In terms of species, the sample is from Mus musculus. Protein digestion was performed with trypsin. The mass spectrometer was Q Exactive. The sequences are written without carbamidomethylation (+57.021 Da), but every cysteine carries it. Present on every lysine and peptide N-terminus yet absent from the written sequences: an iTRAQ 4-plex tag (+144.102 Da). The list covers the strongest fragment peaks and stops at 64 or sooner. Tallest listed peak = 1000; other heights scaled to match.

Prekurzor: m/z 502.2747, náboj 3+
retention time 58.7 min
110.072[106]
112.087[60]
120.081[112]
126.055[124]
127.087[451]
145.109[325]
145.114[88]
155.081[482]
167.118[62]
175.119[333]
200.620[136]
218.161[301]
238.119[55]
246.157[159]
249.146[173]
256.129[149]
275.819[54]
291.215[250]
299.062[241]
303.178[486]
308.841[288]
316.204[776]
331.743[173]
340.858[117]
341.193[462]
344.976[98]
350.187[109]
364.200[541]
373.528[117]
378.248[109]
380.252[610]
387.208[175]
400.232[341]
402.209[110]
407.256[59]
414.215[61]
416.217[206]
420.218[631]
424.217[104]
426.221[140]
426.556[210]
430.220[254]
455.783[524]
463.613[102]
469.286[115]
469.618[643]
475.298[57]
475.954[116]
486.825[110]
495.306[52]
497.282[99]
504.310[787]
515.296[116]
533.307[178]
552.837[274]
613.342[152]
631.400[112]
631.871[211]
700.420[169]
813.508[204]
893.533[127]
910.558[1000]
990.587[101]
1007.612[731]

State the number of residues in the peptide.
Number of residues: 11.

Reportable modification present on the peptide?
Yes, phosphorylation on S7.

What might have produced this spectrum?
1. TGPPPIS(+79.97)PSKR | 99%

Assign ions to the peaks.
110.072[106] [n/a]
112.087[60] [immonium R-NH3]
120.081[112] [n/a]
126.055[124] [n/a]
127.087[451] [internal GP-CO]
145.109[325] [cleaved tag]
145.114[88] [n/a]
155.081[482] [internal GP]
167.118[62] [n/a]
175.119[333] [y1]
200.620[136] [n/a]
218.161[301] [a1]
238.119[55] [n/a]
246.157[159] [b1]
249.146[173] [n/a]
256.129[149] [n/a]
275.819[54] [n/a]
291.215[250] [n/a]
299.062[241] [n/a]
303.178[486] [b2]
308.841[288] [n/a]
316.204[776] [y4(2+)]
331.743[173] [n/a]
340.858[117] [n/a]
341.193[462] [n/a]
344.976[98] [n/a]
350.187[109] [n/a]
364.200[541] [n/a]
373.528[117] [n/a]
378.248[109] [n/a]
380.252[610] [n/a]
387.208[175] [n/a]
400.232[341] [b3]
402.209[110] [n/a]
407.256[59] [y6-H3PO4(2+)]
414.215[61] [n/a]
416.217[206] [n/a]
420.218[631] [n/a]
424.217[104] [n/a]
426.221[140] [n/a]
426.556[210] [n/a]
430.220[254] [n/a]
455.783[524] [y7-H3PO4(2+)]
463.613[102] [n/a]
469.286[115] [a4]
469.618[643] [precursor-H3PO4(3+)]
475.298[57] [n/a]
475.954[116] [n/a]
486.825[110] [n/a]
495.306[52] [n/a]
497.282[99] [b4]
504.310[787] [y8-H3PO4(2+)]
515.296[116] [n/a]
533.307[178] [n/a]
552.837[274] [y9-H3PO4(2+)]
613.342[152] [n/a]
631.400[112] [y4]
631.871[211] [n/a]
700.420[169] [y5-H3PO4]
813.508[204] [y6-H3PO4]
893.533[127] [n/a]
910.558[1000] [y7-H3PO4]
990.587[101] [n/a]
1007.612[731] [y8-H3PO4]